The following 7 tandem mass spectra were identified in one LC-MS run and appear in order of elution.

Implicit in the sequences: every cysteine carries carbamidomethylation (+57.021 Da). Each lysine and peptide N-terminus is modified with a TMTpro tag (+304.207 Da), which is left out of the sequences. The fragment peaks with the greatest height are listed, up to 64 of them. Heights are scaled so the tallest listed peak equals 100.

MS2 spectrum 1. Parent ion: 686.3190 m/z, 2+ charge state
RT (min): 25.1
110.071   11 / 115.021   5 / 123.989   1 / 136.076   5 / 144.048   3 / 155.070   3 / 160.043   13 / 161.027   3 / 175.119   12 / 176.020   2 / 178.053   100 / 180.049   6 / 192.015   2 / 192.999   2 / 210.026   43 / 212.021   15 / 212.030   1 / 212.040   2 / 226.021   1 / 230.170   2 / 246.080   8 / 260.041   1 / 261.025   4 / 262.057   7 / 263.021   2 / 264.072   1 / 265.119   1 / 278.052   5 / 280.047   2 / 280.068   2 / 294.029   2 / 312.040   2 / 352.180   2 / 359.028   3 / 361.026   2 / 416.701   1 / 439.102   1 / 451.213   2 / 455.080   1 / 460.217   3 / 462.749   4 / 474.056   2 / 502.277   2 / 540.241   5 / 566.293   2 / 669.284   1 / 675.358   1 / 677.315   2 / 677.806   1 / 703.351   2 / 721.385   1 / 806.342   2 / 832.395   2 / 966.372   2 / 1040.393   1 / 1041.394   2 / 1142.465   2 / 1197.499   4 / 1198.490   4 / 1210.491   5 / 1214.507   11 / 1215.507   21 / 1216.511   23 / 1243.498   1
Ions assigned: 175.119 -> y1, 540.241 -> y4, 669.284 -> y5, 806.342 -> y6, 966.372 -> y7, 566.293 -> b2, 703.351 -> b3, 832.395 -> b4, 416.701 -> b4++, 460.217 -> b5++, 451.213 -> b5-H2O++, 675.358 -> a3, 677.315 -> precursor-H2O++, 677.806 -> precursor-NH3++, 110.071 -> imm. H, 136.076 -> imm. Y
Best candidate: TCHESYDR, 90%
Mods: only the fixed ones; Elemental formula: C50[13C]7H87N15[15N]2O20S; Precursor mass error: +1.8 ppm; Source protein: Mannosyl-oligosaccharide 1,2-alpha-mannosidase IB (Man1a2, P39098); Residues: 493-500

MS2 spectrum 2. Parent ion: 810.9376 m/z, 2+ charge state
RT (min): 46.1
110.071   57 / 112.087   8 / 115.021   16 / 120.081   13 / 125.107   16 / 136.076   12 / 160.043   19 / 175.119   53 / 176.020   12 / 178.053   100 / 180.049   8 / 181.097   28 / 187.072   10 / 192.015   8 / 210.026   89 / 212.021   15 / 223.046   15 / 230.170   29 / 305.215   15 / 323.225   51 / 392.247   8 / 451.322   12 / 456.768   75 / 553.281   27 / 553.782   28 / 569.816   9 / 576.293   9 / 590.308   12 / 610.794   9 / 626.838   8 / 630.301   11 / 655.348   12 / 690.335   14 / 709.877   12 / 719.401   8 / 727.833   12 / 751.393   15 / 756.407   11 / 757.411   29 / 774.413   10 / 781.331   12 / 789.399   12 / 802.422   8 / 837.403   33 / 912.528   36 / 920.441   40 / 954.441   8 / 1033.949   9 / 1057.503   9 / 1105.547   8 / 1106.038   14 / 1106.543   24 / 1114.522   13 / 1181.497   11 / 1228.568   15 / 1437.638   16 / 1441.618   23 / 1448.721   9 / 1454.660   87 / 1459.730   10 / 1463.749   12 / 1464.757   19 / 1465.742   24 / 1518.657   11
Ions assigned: 451.322 -> y1, 774.413 -> y3, 392.247 -> b1, 719.401 -> b4, 756.407 -> y3-H2O, 802.422 -> precursor-NH3++, 136.076 -> imm. Y, 305.215 -> cleaved tag
Best candidate: SVNNQYCK, 90%
Mods: only the fixed ones; Elemental formula: C57[13C]14H115N15[15N]4O21S; Precursor mass error: +1.2 ppm; Source protein: Tyrosine-protein phosphatase non-receptor type 3 (Ptpn3, A2ALK8); Residues: 335-342

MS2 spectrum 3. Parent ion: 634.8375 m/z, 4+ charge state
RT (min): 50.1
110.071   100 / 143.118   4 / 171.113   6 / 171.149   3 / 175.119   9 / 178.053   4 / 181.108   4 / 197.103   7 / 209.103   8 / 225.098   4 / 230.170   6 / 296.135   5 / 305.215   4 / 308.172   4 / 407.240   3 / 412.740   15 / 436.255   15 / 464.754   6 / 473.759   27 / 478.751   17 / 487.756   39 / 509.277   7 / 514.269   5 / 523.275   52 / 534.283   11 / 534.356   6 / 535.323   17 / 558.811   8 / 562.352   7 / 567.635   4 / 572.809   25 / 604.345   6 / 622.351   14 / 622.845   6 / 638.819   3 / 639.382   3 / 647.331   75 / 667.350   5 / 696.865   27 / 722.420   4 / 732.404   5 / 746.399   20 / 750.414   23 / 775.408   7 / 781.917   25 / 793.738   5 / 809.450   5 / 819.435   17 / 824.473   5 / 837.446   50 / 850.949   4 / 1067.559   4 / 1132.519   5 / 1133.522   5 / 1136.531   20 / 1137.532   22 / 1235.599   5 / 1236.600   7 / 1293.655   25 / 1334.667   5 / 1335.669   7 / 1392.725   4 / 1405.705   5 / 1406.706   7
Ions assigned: 175.119 -> y1, 824.473 -> y4, 412.740 -> y4++, 1067.559 -> y7, 534.283 -> y7++, 1293.655 -> y9, 647.331 -> y9++, 1392.725 -> y10, 696.865 -> y10++, 746.399 -> y11++, 781.917 -> y12++, 436.255 -> b1, 535.323 -> b2, 622.351 -> b3, 750.414 -> b4, 837.446 -> b5, 487.756 -> b6++, 523.275 -> b7++, 572.809 -> b8++, 638.819 -> y9-NH3++, 604.345 -> b3-H2O, 732.404 -> b4-H2O, 819.435 -> b5-H2O, 478.751 -> b6-H2O++, 514.269 -> b7-H2O++, 722.420 -> a4, 809.450 -> a5, 143.118 -> internal AV-CO, 171.113 -> internal AV, 181.108 -> internal HA-CO, 197.103 -> internal SH-CO, 209.103 -> internal HA, 225.098 -> internal SH, 296.135 -> internal SHA, 308.172 -> internal HAV, 407.240 -> internal HAVV, 110.071 -> imm. H, 305.215 -> cleaved tag
Best candidate: MVSQSHAVVPEGADKGCR, 99%
Mods: only the fixed ones; Elemental formula: C94[13C]14H180N28[15N]4O33S2; Precursor mass error: +1.0 ppm; Source protein: Macrophage mannose receptor 1 (Mrc1, Q61830); Residues: 488-505

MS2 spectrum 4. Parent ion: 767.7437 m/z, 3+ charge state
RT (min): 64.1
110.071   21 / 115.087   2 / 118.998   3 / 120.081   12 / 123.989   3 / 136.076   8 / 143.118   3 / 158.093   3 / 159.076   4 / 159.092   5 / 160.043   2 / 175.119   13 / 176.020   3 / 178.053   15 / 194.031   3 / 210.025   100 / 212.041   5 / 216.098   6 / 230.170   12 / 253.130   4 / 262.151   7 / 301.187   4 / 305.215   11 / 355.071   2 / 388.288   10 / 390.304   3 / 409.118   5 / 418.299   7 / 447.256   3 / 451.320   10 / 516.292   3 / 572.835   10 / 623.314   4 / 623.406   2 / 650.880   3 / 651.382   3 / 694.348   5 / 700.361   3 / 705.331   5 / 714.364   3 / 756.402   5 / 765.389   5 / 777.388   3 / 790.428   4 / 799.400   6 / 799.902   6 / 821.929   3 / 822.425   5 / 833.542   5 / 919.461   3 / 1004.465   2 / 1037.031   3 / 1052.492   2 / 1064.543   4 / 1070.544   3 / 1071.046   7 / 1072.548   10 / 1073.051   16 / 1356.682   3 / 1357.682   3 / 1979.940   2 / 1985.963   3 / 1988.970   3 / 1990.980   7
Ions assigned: 175.119 -> y1, 262.151 -> y2, 705.331 -> y5, 919.461 -> y7, 756.402 -> y9++, 418.299 -> b1, 790.428 -> b4, 158.093 -> y1-NH3, 390.304 -> a1, 159.092 -> imm. W, 305.215 -> cleaved tag
Best candidate: LQEDCKTIWQESR, 90%
Mods: only the fixed ones; Elemental formula: C87[13C]14H163N23[15N]4O31S; Precursor mass error: +0.5 ppm; Source protein: 1-phosphatidylinositol 4,5-bisphosphate phosphodiesterase delta-1 (Plcd1, Q8R3B1); Residues: 44-56

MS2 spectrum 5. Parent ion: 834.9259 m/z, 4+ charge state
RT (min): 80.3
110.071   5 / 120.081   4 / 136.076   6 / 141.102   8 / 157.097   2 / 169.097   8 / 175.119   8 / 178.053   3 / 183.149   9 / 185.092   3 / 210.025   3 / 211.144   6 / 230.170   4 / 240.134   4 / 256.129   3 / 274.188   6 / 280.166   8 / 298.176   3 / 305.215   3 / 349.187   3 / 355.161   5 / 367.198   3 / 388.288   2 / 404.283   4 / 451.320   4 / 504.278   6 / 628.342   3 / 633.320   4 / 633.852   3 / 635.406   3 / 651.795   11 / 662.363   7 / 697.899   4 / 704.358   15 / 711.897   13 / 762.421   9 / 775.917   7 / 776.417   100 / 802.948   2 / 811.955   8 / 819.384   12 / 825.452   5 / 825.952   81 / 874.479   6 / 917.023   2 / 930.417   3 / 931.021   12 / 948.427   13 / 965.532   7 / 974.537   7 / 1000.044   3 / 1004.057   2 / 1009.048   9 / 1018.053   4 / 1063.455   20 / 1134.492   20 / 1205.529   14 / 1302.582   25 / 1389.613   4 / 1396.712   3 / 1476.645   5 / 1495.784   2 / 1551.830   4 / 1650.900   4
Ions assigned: 175.119 -> y1, 274.188 -> y2, 504.278 -> y4, 633.320 -> y5, 704.358 -> y6, 819.384 -> y7, 948.427 -> y8, 1063.455 -> y9, 1134.492 -> y10, 1205.529 -> y11, 1302.582 -> y12, 651.795 -> y12++, 1389.613 -> y13, 1476.645 -> y14, 404.283 -> b1, 633.852 -> b8++, 662.363 -> b9++, 711.897 -> b10++, 1551.830 -> b11, 776.417 -> b11++, 1650.900 -> b12, 825.952 -> b12++, 874.479 -> b13++, 931.021 -> b14++, 974.537 -> b15++, 1018.053 -> b16++, 930.417 -> y8-H2O, 965.532 -> b15-H2O++, 1009.048 -> b16-H2O++, 141.102 -> internal PA-CO, 157.097 -> internal GV, 169.097 -> internal PA, 183.149 -> internal PL-CO, 185.092 -> internal SP, 211.144 -> internal PL, 240.134 -> internal PAA, 256.129 -> internal SPA, 280.166 -> internal PLS-H2O, 298.176 -> internal PLS, 355.161 -> internal PAAD, 120.081 -> imm. F, 305.215 -> cleaved tag
Best candidate: VASFQRLCGVEVPLSSPAADEDAETEVR, 99%
Mods: only the fixed ones; Elemental formula: C136[13C]7H231N37[15N]2O50S; Precursor mass error: +3.5 ppm; Source protein: Sphingosine-1-phosphate phosphatase 1 (Sgpp1, Q9JI99); Residues: 20-47

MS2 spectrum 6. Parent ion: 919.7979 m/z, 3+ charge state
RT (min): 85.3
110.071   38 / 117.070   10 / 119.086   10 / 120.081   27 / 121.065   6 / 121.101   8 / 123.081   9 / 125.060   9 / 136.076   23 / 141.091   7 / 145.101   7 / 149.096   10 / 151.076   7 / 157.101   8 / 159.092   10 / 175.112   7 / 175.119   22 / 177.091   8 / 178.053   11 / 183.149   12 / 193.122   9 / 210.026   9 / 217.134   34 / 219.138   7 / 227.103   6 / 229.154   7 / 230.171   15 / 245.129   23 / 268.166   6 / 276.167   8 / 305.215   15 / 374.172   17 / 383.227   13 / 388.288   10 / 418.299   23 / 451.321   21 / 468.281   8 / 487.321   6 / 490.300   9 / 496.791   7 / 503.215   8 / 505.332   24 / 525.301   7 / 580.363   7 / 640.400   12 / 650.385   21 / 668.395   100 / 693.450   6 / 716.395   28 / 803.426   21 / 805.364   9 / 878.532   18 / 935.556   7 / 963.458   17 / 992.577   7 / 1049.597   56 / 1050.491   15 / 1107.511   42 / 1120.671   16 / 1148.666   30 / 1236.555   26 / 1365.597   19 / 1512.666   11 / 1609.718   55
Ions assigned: 175.119 -> y1, 276.167 -> y2, 490.300 -> y4, 716.395 -> y6, 803.426 -> y7, 963.458 -> y8, 1050.491 -> y9, 1107.511 -> y10, 1236.555 -> y11, 1365.597 -> y12, 1512.666 -> y13, 1609.718 -> y14, 805.364 -> y14++, 418.299 -> b1, 505.332 -> b2, 668.395 -> b3, 878.532 -> b5, 935.556 -> b6, 992.577 -> b7, 1049.597 -> b8, 1148.666 -> b9, 487.321 -> b2-H2O, 650.385 -> b3-H2O, 640.400 -> a3, 1120.671 -> a9, 217.134 -> internal PF-CO, 227.103 -> internal PE, 245.129 -> internal PF, 268.166 -> internal PLG, 374.172 -> internal PFE, 503.215 -> internal PFEE, 120.081 -> imm. F, 136.076 -> imm. Y, 305.215 -> cleaved tag
Best candidate: LSYPLGGGVPFEEGSCSPETLTR, 99%
Mods: only the fixed ones; Elemental formula: C115[13C]7H190N28[15N]2O40S; Precursor mass error: +2.4 ppm; Source protein: WD repeat-containing protein 81 (Wdr81, Q5ND34); Residues: 113-135

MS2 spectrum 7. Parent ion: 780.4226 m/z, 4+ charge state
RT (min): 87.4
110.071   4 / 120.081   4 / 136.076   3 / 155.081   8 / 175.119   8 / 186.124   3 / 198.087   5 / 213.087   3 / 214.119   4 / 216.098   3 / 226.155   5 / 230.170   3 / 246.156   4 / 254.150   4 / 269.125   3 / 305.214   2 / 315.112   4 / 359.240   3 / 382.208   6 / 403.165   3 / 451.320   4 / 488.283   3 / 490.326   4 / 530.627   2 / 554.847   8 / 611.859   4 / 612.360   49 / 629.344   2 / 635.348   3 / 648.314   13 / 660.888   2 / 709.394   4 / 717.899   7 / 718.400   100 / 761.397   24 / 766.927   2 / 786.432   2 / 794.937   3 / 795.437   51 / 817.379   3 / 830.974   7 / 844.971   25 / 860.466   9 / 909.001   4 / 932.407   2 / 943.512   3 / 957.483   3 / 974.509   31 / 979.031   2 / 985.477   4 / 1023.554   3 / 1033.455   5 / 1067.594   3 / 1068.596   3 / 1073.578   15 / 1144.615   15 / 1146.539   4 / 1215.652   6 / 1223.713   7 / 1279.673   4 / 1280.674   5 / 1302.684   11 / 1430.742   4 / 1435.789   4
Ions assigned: 175.119 -> y1, 246.156 -> y2, 359.240 -> y3, 488.283 -> y4, 648.314 -> y5, 761.397 -> y6, 860.466 -> y7, 974.509 -> y8, 1073.578 -> y9, 1144.615 -> y10, 1215.652 -> y11, 1302.684 -> y12, 1430.742 -> y13, 490.326 -> b3++, 554.847 -> b4++, 1223.713 -> b5, 612.360 -> b5++, 660.888 -> b6++, 1435.789 -> b7, 718.400 -> b7++, 766.927 -> b8++, 795.437 -> b9++, 844.971 -> b10++, 909.001 -> b11++, 1023.554 -> b14++, 957.483 -> y8-NH3, 709.394 -> b7-H2O++, 786.432 -> b9-H2O++, 943.512 -> b12-H2O++, 979.031 -> b13-H2O++, 155.081 -> internal PG, 186.124 -> internal VN-CO, 198.087 -> internal QS-H2O, 213.087 -> internal DP, 214.119 -> internal VN, 216.098 -> internal QS, 254.150 -> internal PGV, 382.208 -> internal PGVQ, 403.165 -> internal ICE, 305.214 -> cleaved tag
Best candidate: EKLEDPDPGVQSAAVNVICELAR, 98%
Mods: only the fixed ones; Elemental formula: C122[13C]14H226N32[15N]4O44S; Precursor mass error: -0.4 ppm; Source protein: AP-3 complex subunit delta-1 (Ap3d1, O54774); Residues: 190-212

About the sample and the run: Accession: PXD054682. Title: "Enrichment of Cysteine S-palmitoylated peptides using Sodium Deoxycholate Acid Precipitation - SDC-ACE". Organisms in this study: Acyrthosiphon pisum and Mus musculus. Recorded for this sample: material: tissue membrane protein fraction (pooled TMT mix of six tissues); tmt channels: kidney, heart, brain, liver, brown adipose tissue, white adipose tissue (2 replicates each), tissue mixture; extract: SDC-ACE enriched de-palmitoylated peptides; method: TMTpro labelling, high pH RP fractionation, Orbitrap Exploris 480, HCD; fraction: high pH fraction 05. The protease here was trypsin. Dissociation method: HCD.